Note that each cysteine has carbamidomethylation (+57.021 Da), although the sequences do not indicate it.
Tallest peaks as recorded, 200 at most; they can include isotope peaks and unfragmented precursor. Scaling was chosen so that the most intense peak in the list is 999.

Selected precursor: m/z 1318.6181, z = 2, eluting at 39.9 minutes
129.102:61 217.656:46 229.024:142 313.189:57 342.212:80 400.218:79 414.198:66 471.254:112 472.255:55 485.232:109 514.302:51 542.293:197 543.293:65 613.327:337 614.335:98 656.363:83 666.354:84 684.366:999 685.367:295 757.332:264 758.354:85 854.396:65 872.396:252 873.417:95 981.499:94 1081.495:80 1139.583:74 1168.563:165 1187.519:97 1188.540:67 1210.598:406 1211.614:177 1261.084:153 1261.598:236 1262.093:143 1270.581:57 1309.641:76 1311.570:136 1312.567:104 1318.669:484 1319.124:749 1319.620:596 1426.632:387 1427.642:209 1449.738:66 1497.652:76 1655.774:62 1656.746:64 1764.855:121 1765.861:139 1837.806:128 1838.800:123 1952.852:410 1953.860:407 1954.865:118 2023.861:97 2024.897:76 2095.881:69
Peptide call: KAAEAAAAPAESAAPAAGEEPSKEEGEP
Conf.: 0.90
Modified residues: none
Molecular formula: C110H174N30O45
Precursor error: -1.2 ppm
Intensity explained: 61%
Bond coverage: 11 of 27
From protein: Brain acid soluble protein 1 (BASP1, P80723)
Protein positions: 121-148
Annotated peaks: 313.19 -> internal PSK | 400.22 -> b4 | 471.25 -> b5 | 472.26 -> b5 M+1 | 542.29 -> b6 | 543.29 -> b6 M+1 | 613.33 -> b7 | 614.34 -> b7 M+1 | 666.35 -> b8-H2O | 684.37 -> b8 | 685.37 -> b8 M+1 | 757.33 -> y7-H2O | 854.40 -> y8-H2O | 872.40 -> y8 | 981.50 -> b11 | 1139.58 -> b13 | 1187.52 -> y11 | 1210.60 -> b14 | 1261.08 -> b27 2+ | 1311.57 -> y13-H2O | 1312.57 -> y13-H2O M+1 | 1426.63 -> y14 | 1427.64 -> y14 M+1 | 1449.74 -> b17 | 1497.65 -> y15 | 1764.86 -> b20 | 1765.86 -> b20 M+1 | 1837.81 -> y19-H2O | 1838.80 -> y19-H2O M+1 | 1952.85 -> y20 | 1953.86 -> y20 M+1 | 1954.87 -> y20 M+2

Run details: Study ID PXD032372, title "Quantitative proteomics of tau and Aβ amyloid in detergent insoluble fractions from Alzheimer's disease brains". Sample origin: Homo sapiens. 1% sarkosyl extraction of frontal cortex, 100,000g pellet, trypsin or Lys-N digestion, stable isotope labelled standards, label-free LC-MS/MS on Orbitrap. Sample details: material: frontal cortex; clinical group: Alzheimer's disease. Proteolytic enzyme: Lys-N. Measured on Orbitrap Eclipse (HCD).